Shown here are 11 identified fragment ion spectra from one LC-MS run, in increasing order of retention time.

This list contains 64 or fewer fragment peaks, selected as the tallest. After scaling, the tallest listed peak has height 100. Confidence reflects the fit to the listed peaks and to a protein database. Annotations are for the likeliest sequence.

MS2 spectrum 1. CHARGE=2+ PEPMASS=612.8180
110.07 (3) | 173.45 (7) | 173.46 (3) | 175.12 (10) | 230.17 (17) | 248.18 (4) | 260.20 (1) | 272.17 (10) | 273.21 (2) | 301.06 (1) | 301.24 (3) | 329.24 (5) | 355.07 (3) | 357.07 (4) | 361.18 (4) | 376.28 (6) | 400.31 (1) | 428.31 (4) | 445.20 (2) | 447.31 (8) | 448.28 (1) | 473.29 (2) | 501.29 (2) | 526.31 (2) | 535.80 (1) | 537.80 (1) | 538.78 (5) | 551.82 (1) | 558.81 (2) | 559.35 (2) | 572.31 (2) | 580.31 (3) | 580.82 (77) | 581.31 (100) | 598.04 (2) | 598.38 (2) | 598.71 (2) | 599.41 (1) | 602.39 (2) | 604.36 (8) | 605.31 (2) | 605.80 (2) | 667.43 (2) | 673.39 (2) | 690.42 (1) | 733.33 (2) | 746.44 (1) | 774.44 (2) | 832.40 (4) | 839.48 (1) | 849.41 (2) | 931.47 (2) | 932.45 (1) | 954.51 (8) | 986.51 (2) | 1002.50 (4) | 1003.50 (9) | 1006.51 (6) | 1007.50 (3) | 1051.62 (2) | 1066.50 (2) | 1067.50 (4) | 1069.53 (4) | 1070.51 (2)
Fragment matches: y1 at 175.12 | b1 at 329.24 | b2 at 428.31 | b3 at 559.35 | b4 at 673.39 | b5 at 774.44 | y6-CH4SO at 733.33 | y7-CH4SO at 832.40 | a1 at 301.24 | a2 at 400.31 | a5 at 746.44 | p-CH4SO++ at 580.82 | intact tag at 230.17
Candidates, best first:
1. [+229.1629]-VVMNTM[+15.9949]ER - 90%
Theoretical neutral mass: 1223.6205 Da | Mass error: +0.8 ppm | Backbone bonds with an ion: 6 of 7 | Taxon: Homo sapiens

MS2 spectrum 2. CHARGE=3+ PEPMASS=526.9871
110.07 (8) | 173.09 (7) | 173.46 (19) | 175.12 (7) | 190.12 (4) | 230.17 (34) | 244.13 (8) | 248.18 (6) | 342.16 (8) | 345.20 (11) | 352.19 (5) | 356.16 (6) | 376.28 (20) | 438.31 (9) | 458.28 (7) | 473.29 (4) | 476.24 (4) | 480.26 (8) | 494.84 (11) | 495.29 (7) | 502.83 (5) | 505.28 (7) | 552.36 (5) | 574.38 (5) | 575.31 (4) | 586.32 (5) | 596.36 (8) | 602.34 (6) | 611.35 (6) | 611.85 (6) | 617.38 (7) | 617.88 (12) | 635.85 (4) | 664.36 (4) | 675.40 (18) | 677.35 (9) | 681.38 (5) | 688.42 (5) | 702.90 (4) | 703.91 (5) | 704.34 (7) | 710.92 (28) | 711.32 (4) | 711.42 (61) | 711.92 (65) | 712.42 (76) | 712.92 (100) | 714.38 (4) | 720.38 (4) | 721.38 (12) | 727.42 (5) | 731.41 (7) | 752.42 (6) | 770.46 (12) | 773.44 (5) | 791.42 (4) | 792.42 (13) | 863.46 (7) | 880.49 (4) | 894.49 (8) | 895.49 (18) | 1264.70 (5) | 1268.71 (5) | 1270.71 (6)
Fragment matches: y1 at 376.28 | y4++ at 438.31 | y5++ at 502.83 | y6++ at 552.36 | y7++ at 617.88 | b1 at 345.20 | b2 at 476.24 | b3 at 575.31 | b4 at 704.34 | b7++ at 602.34 | intact tag at 230.17
Candidates, best first:
1. [+229.1629]-DMVEAAK[+229.1629]K[+229.1629] - 90%
Theoretical neutral mass: 1577.9419 Da | Mass error: -1.6 ppm | Backbone bonds with an ion: 5 of 7 | Taxon: Homo sapiens

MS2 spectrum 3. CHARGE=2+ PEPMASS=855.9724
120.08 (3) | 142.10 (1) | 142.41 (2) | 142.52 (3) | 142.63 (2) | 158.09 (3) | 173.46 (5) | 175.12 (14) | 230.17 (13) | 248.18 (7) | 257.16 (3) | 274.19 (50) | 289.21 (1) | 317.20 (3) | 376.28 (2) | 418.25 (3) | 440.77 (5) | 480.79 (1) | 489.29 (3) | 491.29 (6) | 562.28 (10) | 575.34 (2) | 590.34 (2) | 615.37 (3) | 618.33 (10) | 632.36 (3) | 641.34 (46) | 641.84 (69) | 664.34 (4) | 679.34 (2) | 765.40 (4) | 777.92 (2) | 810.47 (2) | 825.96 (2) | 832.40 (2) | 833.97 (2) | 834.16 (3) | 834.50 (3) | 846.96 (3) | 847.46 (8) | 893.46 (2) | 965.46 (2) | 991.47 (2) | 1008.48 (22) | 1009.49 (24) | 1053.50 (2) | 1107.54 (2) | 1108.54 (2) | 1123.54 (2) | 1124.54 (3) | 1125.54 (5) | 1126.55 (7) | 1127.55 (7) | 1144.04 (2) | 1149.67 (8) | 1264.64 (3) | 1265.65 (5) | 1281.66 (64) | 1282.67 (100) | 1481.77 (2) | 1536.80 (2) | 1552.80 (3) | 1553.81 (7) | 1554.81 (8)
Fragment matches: y1 at 175.12 | y4 at 562.28 | y8 at 1053.50 | b6 at 1149.67 | b6++ at 575.34 | b7++ at 632.36 | b9 at 1536.80 | y1-NH3 at 158.09 | p-H2O++ at 846.96 | p-NH3++ at 847.46 | imm. F at 120.08 | intact tag at 230.17
Candidates, best first:
1. [+229.1629]-AK[+229.1629]FTQDNLC[+57.0215]R - 90%
Theoretical neutral mass: 1709.9289 Da | Mass error: +0.8 ppm | Backbone bonds with an ion: 4 of 9 | Taxon: Homo sapiens

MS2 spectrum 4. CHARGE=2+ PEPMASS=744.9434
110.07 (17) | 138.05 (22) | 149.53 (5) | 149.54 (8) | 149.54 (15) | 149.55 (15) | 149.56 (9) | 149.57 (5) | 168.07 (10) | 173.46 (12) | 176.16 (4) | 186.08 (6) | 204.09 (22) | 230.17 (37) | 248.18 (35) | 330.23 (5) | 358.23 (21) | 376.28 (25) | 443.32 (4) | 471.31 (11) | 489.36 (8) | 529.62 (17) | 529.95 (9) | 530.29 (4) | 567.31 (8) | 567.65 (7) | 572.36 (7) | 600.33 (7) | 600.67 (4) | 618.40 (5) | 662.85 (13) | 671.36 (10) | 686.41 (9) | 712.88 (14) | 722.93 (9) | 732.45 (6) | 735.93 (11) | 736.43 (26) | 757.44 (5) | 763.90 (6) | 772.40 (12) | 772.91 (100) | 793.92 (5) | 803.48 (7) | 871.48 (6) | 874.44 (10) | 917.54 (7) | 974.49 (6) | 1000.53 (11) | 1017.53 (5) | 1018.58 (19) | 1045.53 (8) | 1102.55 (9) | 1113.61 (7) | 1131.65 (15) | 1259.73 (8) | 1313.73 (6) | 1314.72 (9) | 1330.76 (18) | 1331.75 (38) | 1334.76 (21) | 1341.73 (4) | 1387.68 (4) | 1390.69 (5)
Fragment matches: y1 at 376.28 | y2 at 489.36 | y3 at 618.40 | y4 at 732.45 | y5 at 803.48 | y6 at 917.54 | y7 at 1018.58 | y8 at 1131.65 | b1 at 358.23 | b2 at 471.31 | b3 at 572.36 | b4 at 686.41 | b5 at 757.44 | b6 at 871.48 | b7 at 1000.53 | b8 at 1113.61 | a1 at 330.23 | a2 at 443.32 | p-H2O++ at 735.93 | p-NH3++ at 736.43 | intact tag at 230.17
Candidates, best first:
1. [+229.1629]-QITNANELK[+229.1629] - 99%
Theoretical neutral mass: 1487.8713 Da | Mass error: +0.6 ppm | Backbone bonds with an ion: 8 of 8 | Taxon: Homo sapiens

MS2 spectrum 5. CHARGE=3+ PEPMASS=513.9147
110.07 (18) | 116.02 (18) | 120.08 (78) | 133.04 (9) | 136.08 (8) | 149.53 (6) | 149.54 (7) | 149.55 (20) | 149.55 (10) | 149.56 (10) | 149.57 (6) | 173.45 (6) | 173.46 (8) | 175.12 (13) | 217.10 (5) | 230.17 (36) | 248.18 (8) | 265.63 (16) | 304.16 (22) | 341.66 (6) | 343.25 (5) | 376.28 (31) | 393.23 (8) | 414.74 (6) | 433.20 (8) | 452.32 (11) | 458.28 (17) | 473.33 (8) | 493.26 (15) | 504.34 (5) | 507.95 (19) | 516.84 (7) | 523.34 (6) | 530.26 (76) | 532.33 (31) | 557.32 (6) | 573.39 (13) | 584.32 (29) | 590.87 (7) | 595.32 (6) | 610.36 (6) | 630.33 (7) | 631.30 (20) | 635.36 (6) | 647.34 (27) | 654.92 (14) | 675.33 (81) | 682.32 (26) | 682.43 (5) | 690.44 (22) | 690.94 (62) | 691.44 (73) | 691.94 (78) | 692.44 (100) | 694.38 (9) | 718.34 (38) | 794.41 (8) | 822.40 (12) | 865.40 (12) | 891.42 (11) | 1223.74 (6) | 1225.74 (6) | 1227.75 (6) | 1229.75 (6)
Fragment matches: y1 at 175.12 | y2 at 304.16 | y3 at 433.20 | y4 at 530.26 | y4++ at 265.63 | y5 at 631.30 | y6 at 718.34 | y7 at 865.40 | b1 at 343.25 | b2 at 458.28 | b4 at 675.33 | b5 at 822.40 | b6-H2O at 891.42 | a4 at 647.34 | a5 at 794.41 | imm. F at 120.08 | imm. C(cam) at 133.04 | intact tag at 230.17
Candidates, best first:
1. [+229.1629]-LDGC[+57.0215]FSTPEER - 99%
Theoretical neutral mass: 1538.7238 Da | Mass error: -1.0 ppm | Backbone bonds with an ion: 9 of 10 | Taxon: Homo sapiens

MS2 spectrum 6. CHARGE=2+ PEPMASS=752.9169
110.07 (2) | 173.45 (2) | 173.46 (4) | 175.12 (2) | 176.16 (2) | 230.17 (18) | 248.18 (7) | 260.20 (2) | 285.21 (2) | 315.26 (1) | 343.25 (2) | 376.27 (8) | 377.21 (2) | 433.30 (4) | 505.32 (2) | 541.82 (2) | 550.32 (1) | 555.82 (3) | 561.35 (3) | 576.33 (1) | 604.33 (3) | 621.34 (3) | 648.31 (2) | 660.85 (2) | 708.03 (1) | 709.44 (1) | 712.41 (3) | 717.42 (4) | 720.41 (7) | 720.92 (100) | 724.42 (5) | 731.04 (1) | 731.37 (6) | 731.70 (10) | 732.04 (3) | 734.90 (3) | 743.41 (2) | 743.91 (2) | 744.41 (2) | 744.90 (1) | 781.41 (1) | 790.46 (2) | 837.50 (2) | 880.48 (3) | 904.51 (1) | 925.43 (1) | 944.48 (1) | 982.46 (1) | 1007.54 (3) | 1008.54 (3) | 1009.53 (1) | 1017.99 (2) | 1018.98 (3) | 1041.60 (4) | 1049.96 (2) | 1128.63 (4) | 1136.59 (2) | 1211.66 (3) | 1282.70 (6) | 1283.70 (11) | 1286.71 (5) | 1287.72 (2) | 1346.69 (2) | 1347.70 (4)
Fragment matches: y1 at 376.27 | y2 at 433.30 | y3 at 561.35 | y4 at 724.42 | y5 at 837.50 | y7 at 1041.60 | y8 at 1128.63 | b1 at 377.21 | b5 at 781.41 | b6 at 944.48 | y8-H2O++ at 555.82 | b4-CH4SO at 604.33 | b5-CH4SO at 717.42 | b6-CH4SO at 880.48 | b7-CH4SO at 1008.54 | p-CH4SO++ at 720.92 | p-H2O++ at 743.91 | p-NH3++ at 744.41 | intact tag at 230.17
Candidates, best first:
1. [+229.1629]-M[+15.9949]SGFIYQGK[+229.1629] - 90%
Theoretical neutral mass: 1503.8161 Da | Mass error: +2.1 ppm | Backbone bonds with an ion: 7 of 8

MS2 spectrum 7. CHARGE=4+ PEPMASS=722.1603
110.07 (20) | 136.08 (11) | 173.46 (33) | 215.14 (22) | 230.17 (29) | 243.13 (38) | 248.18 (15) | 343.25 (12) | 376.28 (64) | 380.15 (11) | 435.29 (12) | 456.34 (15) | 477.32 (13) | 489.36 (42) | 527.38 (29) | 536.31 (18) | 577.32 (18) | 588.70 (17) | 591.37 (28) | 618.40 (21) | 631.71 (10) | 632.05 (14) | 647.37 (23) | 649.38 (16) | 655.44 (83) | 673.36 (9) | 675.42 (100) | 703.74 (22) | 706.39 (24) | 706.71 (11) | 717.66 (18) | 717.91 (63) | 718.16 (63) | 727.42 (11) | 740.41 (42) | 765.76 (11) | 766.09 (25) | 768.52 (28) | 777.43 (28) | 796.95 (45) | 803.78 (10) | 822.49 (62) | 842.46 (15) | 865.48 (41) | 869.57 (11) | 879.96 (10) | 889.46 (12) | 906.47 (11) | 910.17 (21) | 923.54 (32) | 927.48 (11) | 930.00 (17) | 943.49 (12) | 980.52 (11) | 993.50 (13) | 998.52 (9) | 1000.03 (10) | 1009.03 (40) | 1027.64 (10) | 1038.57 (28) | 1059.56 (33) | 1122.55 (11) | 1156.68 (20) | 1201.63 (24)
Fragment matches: y1 at 376.28 | y2 at 477.32 | y3 at 591.37 | y4 at 706.39 | y5 at 777.43 | y6 at 906.47 | y7 at 993.50 | y8 at 1122.55 | y9++ at 740.41 | y10++ at 796.95 | y11++ at 865.48 | y11+++ at 577.32 | y12++ at 930.00 | y13++ at 980.52 | y14++ at 1009.03 | y15++ at 1059.56 | y15+++ at 706.71 | b1 at 343.25 | b2 at 456.34 | b3 at 527.38 | b4 at 655.44 | b5 at 768.52 | b6 at 869.57 | b8 at 1027.64 | b9 at 1156.68 | b10++ at 647.37 | b12+++ at 588.70 | b13+++ at 631.71 | b15+++ at 703.74 | b16+++ at 727.42 | b17+++ at 765.76 | b18+++ at 803.78 | y14-H2O++ at 1000.03 | p-H2O++++ at 717.66 | p-NH3++++ at 717.91 | IT internal at 215.14 | imm. H at 110.07 | intact tag at 230.17 | b13+++ isotope at 632.05 | p-NH3++++ isotope at 718.16 | b17+++ isotope at 766.09
Candidates, best first:
1. [+229.1629]-ILAQITGTEHLK[+229.1629]ESEADNTK[+229.1629] - 99%
Theoretical neutral mass: 2884.6114 Da | Mass error: +0.2 ppm | Backbone bonds with an ion: 19 of 19 | Taxon: Homo sapiens

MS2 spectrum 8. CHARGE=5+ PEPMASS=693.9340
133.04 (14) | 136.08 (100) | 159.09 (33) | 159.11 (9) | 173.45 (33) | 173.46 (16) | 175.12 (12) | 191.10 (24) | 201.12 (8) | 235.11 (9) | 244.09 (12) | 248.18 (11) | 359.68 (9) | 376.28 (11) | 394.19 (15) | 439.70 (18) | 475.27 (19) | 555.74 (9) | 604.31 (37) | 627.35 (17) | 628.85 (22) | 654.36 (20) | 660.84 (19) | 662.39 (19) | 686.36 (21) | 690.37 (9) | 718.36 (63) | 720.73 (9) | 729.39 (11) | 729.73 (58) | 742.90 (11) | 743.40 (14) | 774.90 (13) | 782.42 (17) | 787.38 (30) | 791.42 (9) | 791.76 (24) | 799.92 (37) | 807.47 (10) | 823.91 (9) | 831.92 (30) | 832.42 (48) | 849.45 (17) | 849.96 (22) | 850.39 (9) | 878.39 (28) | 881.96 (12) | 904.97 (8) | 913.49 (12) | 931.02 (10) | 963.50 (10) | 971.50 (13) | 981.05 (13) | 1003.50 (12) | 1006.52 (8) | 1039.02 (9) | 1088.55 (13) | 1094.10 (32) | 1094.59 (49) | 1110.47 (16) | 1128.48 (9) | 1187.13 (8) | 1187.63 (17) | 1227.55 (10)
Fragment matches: y1 at 175.12 | y5 at 627.35 | y10++ at 660.84 | y12++ at 774.90 | y13++ at 831.92 | b3 at 475.27 | b4 at 604.31 | b5 at 718.36 | b6 at 878.39 | b8 at 1128.48 | b9 at 1227.55 | y10-CH4SO++ at 628.85 | y12-CH4SO++ at 742.90 | y13-CH4SO++ at 799.92 | b8-H2O at 1110.47 | a6 at 850.39 | imm. C(cam) at 133.04 | imm. Y at 136.08 | y12-CH4SO++ isotope at 743.40 | y13++ isotope at 832.42
Candidates, best first:
1. [+229.1629]-ASSENC[+57.0215]YSVYADQVNIDYLM[+15.9949]NRPQNLR - 90%
Theoretical neutral mass: 3464.6292 Da | Mass error: +1.3 ppm | Backbone bonds with an ion: 11 of 26 | Taxon: Homo sapiens

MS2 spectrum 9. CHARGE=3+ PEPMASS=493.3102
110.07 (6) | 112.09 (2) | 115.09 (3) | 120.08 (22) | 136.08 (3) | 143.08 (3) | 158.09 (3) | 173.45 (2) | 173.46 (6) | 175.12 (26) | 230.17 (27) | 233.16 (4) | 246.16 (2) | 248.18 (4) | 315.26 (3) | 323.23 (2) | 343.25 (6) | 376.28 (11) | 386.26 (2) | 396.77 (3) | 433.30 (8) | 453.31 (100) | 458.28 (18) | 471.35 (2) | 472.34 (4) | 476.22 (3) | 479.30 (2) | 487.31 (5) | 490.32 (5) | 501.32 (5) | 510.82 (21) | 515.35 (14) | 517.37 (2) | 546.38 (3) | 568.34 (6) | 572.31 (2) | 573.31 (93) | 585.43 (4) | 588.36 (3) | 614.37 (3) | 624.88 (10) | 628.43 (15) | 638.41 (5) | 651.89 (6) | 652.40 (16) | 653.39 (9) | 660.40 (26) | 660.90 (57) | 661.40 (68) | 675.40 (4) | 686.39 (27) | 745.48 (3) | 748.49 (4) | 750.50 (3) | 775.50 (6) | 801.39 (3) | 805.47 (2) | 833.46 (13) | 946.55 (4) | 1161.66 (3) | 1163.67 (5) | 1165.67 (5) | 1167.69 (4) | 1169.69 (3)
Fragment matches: y1 at 175.12 | y3++ at 323.23 | y4++ at 396.77 | y5++ at 453.31 | y6++ at 510.82 | y7++ at 568.34 | b1 at 343.25 | b2 at 458.28 | b3 at 573.31 | b4 at 686.39 | b5 at 833.46 | b6 at 946.55 | b7++ at 652.40 | y1-NH3 at 158.09 | y2-NH3 at 515.35 | y3-NH3 at 628.43 | y4-NH3 at 775.50 | a1 at 315.26 | a5 at 805.47 | p-H2O+++ at 487.31 | LK[+229.1629] internal at 471.35 | imm. R-NH3 at 112.09 | imm. F at 120.08 | intact tag at 230.17
Candidates, best first:
1. [+229.1629]-LDDLFLK[+229.1629]R - 99%
Theoretical neutral mass: 1476.9070 Da | Mass error: +1.2 ppm | Backbone bonds with an ion: 7 of 7 | Taxon: Homo sapiens

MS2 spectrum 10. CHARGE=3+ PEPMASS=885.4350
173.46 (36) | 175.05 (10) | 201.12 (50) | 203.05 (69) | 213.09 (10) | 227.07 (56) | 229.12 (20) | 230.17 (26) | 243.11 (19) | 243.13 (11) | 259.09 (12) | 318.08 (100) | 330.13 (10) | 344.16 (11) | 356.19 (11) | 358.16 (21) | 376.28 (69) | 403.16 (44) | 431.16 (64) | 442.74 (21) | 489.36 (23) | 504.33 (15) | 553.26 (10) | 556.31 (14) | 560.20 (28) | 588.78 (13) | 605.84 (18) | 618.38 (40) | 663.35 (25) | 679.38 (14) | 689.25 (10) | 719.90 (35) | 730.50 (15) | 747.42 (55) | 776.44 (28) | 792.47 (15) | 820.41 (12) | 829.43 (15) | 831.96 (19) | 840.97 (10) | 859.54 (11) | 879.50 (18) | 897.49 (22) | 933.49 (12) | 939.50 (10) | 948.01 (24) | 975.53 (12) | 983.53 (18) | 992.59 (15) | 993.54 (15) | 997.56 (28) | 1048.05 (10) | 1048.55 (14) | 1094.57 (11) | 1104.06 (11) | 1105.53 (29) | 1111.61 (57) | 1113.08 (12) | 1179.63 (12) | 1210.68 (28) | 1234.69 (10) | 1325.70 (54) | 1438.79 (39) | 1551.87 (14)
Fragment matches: y1 at 376.28 | y2 at 504.33 | y3 at 618.38 | y4 at 747.42 | y5++ at 442.74 | y6 at 997.56 | y7 at 1111.61 | y7++ at 556.31 | y8 at 1210.68 | y8++ at 605.84 | y9 at 1325.70 | y9++ at 663.35 | y10 at 1438.79 | y10++ at 719.90 | y11 at 1551.87 | y11++ at 776.44 | y13++ at 897.49 | y14++ at 948.01 | y15++ at 983.53 | y16++ at 1048.05 | b1 at 203.05 | b2 at 318.08 | b3 at 431.16 | b4 at 560.20 | b5 at 689.25 | y7-NH3 at 1094.57 | y12-NH3++ at 831.96 | y14-NH3++ at 939.50 | y17-NH3++ at 1104.06 | a1 at 175.05 | a3 at 403.16 | DI-CO internal at 201.12 | DI internal at 229.12 | NQ internal at 243.11 | IE internal at 243.13 | EE internal at 259.09 | EEA internal at 330.13 | TNQ internal at 344.16 | NQL internal at 356.19 | DIE internal at 358.16 | intact tag at 230.17 | y16++ isotope at 1048.55
Candidates, best first:
1. [+42.0106]-C[+57.0215]DIEEATNQLLDVNLHENQK[+229.1629] - 99%
Theoretical neutral mass: 2653.2857 Da | Mass error: -0.9 ppm | Backbone bonds with an ion: 18 of 19 | Taxon: Homo sapiens

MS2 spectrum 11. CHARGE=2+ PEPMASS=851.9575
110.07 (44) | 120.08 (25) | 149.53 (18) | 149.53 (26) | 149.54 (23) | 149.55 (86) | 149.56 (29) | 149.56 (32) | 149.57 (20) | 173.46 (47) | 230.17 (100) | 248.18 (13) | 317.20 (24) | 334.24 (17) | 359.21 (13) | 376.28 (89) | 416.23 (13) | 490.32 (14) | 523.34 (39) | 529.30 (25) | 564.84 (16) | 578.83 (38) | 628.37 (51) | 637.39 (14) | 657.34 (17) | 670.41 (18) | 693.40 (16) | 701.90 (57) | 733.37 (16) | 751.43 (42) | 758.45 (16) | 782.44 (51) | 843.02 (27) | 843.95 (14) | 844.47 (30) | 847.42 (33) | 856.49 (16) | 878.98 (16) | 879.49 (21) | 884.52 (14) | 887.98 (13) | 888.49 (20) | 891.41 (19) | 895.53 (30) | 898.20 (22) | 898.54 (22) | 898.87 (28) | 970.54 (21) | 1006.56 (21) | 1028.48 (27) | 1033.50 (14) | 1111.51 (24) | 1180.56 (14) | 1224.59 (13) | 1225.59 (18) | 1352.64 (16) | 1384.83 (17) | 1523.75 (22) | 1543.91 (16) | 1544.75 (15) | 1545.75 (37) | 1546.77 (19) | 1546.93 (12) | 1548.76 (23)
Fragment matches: y1 at 376.28 | y2 at 523.34 | y3 at 670.41 | y4 at 856.49 | y5 at 970.54 | b1 at 359.21 | b4 at 733.37 | b5 at 847.42 | b6 at 1033.50 | b7 at 1180.56 | imm. F at 120.08 | intact tag at 230.17
Candidates, best first:
1. [+229.1629]-ETC[+57.0215]LNWFFK[+229.1629] - 99%
Theoretical neutral mass: 1701.8954 Da | Mass error: +2.9 ppm | Backbone bonds with an ion: 6 of 8 | Taxon: Homo sapiens

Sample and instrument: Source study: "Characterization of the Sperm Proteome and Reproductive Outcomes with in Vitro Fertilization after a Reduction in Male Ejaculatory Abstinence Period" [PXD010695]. This sample is of Homo sapiens origin. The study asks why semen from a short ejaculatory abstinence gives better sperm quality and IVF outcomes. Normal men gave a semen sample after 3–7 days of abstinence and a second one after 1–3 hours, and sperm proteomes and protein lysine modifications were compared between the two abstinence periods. The sample: material: sperm from semen; clinical group: normal. Proteins were cut into peptides with trypsin. Peptides were fragmented with HCD and the spectra were recorded on Orbitrap Fusion.